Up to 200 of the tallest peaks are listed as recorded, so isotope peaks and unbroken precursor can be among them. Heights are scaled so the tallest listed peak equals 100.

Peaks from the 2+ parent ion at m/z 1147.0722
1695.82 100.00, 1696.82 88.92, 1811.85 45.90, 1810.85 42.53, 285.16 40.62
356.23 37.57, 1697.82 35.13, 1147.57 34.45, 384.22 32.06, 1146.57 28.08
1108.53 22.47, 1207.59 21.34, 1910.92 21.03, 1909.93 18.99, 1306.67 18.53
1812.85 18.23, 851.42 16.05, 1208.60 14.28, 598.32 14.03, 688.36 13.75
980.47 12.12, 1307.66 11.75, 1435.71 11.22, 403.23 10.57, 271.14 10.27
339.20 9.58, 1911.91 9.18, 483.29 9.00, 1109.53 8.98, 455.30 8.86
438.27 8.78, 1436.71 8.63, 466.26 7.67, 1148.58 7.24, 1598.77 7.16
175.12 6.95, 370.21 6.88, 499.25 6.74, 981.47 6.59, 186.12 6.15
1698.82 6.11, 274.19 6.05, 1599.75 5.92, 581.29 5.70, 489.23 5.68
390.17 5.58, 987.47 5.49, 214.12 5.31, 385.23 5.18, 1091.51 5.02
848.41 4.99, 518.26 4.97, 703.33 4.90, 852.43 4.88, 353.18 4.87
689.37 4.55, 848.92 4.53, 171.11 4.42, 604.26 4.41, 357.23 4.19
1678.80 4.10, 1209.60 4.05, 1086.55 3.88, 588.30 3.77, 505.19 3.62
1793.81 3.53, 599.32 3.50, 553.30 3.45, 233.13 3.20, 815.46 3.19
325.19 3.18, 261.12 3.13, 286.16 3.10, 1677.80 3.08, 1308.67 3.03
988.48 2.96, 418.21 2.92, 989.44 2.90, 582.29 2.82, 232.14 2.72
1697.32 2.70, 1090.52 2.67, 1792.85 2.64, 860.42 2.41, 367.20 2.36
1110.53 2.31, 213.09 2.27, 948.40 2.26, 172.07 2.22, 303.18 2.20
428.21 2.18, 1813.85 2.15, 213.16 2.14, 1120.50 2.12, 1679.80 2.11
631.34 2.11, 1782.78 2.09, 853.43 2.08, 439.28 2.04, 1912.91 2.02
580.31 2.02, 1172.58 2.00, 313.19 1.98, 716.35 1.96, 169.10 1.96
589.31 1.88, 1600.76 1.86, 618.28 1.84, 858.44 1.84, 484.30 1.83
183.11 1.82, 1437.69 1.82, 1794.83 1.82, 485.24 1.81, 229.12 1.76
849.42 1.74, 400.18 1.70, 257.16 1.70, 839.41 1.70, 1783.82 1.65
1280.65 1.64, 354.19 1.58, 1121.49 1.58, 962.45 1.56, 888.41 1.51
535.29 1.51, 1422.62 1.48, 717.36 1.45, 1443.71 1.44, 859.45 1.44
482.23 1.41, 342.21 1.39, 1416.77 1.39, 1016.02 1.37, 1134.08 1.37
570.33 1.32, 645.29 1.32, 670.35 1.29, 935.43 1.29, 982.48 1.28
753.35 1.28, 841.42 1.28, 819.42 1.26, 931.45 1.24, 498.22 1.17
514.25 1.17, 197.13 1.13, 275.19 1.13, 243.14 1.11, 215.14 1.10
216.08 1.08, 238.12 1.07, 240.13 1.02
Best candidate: LGNVVDPYEVVQEYGLDEVR - confident
Theoretical neutral mass: 2292.1274 Da; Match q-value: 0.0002; Protein: Methionine--tRNA ligase (metG, O67298); Residues: 300-319; Protein's organism: Aquifex aeolicus; Order taken from the database: none
Labelled peaks: 175.12 [y1+], 274.19 [y2+], 403.23 [y3+], 518.26 [y4+], 631.34 [y5+], 688.36 [y6+], 851.42 [y7+], 980.47 [y8+], 1108.53 [y9+], 1207.59 [y10+], 1306.67 [y11+], 1435.71 [y12+], 1598.77 [y13+], 1695.82 [y14+], 848.41 [y14++], 1810.85 [y15+], 1909.93 [y16+], 1090.52 [y19++], 171.11 [b2+], 285.16 [b3+], 384.22 [b4+], 483.29 [b5+], 598.32 [b6+], 858.44 [b8+], 987.47 [b9+], 1086.55 [b10+], 670.35 [y6-H2O+], 962.45 [y8-H2O+], 1677.80 [y14-H2O+], 1678.80 [y14-NH3+], 839.41 [y14-H2O++], 1792.85 [y15-H2O+], 1793.81 [y15-NH3+], 367.20 [b4-NH3+], 466.26 [b5-NH3+], 580.31 [b6-H2O+], 581.29 [b6-NH3+], 257.16 [a3+], 356.23 [a4+], 455.30 [a5+], 570.33 [a6+], 172.07 [internal GN], 186.12 [internal NV-CO], 213.09 [internal DP], 214.12 [internal NV], 229.12 [internal EV], 233.13 [internal PY-CO], 261.12 [internal PY], 271.14 [internal GNV], 313.19 [internal NVV], 370.21 [internal GNVV], 390.17 [internal PYE], 428.21 [internal NVVD], 489.23 [internal PYEV], 505.19 [internal DPYE], 588.30 [internal PYEVV], 275.19 [y2+ 13C], 286.16 [b3+ 13C], 357.23 [a4+ 13C], 385.23 [b4+ 13C], 484.30 [b5+ 13C], 582.29 [b6-NH3+ 13C], 589.31 [internal PYEVV 13C], 599.32 [b6+ 13C], 689.37 [y6+ 13C], 848.92 [y14++ 13C], 849.42 [y14++ 13C2], 852.43 [y7+ 13C], 853.43 [y7+ 13C2], 981.47 [y8+ 13C], 982.48 [y8+ 13C2], 988.48 [b9+ 13C], 1109.53 [y9+ 13C], 1110.53 [y9+ 13C2], 1208.60 [y10+ 13C], 1209.60 [y10+ 13C2], 1307.66 [y11+ 13C], 1308.67 [y11+ 13C2], 1436.71 [y12+ 13C], 1679.80 [y14-NH3+ 13C], 1696.82 [y14+ 13C], 1697.82 [y14+ 13C2], 1698.82 [y14+ 13C3], 1811.85 [y15+ 13C], 1812.85 [y15+ 13C2], 1813.85 [y15+ 13C3], 1910.92 [y16+ 13C], 1911.91 [y16+ 13C2], 1912.91 [y16+ 13C3]

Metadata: Biological source: Aquifex aeolicus. The proteins were cleaved with trypsin. Setup: Q Exactive, HCD.